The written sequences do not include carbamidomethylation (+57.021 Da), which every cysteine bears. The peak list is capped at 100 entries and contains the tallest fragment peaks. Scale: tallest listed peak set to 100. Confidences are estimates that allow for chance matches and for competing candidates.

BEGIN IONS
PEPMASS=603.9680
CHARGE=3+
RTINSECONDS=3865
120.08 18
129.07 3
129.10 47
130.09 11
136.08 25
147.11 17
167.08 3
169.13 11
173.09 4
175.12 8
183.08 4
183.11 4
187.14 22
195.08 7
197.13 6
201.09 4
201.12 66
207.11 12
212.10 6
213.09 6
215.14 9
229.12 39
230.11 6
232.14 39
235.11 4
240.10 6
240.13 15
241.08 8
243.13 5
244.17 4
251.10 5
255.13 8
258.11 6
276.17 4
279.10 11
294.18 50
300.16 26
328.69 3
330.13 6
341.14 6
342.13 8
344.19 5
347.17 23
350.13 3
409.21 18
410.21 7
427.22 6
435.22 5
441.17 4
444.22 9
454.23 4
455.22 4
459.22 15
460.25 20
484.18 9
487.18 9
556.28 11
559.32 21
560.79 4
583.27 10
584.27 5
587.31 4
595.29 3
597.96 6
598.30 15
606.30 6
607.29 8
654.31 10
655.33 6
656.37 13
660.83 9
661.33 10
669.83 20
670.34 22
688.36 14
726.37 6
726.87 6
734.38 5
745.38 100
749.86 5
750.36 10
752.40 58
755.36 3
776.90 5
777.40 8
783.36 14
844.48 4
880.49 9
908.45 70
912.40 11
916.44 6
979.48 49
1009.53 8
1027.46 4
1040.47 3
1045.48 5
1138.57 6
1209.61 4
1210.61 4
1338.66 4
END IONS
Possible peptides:
* QETIEAEEKPVFDFK, very high, 99%
Mods: none
Theoretical neutral mass: 1808.8832 Da
Mass error: -0.6 ppm
Explained intensity: 39%
Source protein: Geranylgeranyl diphosphate synthase (KIW84_042780, A0A9D4XGF5)
Protein positions: 64-78
Protein's organism: Pisum sativum
Fragment ions: imm(F) 120.08; y1-H2O 129.10; y1-NH3 130.09; y1 147.11; a2 230.11; b2-H2O 240.10; b2-NH3 241.08; b2 258.11; y2-H2O 276.17; y2 294.18; b3-H2O 341.14; b3-NH3 342.13; y3 409.21; b4-H2O 454.23; b4-NH3 455.22; int(PVFD) 459.22; y4 556.28; y9-H2O++ 560.79; b5-H2O 583.27; p-H2O+++ 597.96; p-NH3+++ 598.30; int(PVFDF) 606.30; b6-H2O 654.31; y11-H2O++ 660.83; y11-NH3++ 661.33; y11++ 669.83; y11++ iso1 670.34; y12++ 726.37; y12++ iso1 726.87; y6-H2O 734.38; b13-H2O++ 749.86; b13-NH3++ 750.36; y6 752.40; y13++ 776.90; y13++ iso1 777.40; b7-H2O 783.36; y7 880.49; b8-H2O 912.40; y8 1009.53; y9 1138.57; y10 1209.61; y10 iso1 1210.61; y11 1338.66

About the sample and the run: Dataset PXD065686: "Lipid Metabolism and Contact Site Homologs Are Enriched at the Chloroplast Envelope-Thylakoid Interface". Sample from Lathyrus oleraceus. The protein sample was treated with trypsin for digestion. Measurements were performed with Orbitrap Eclipse as the instrument.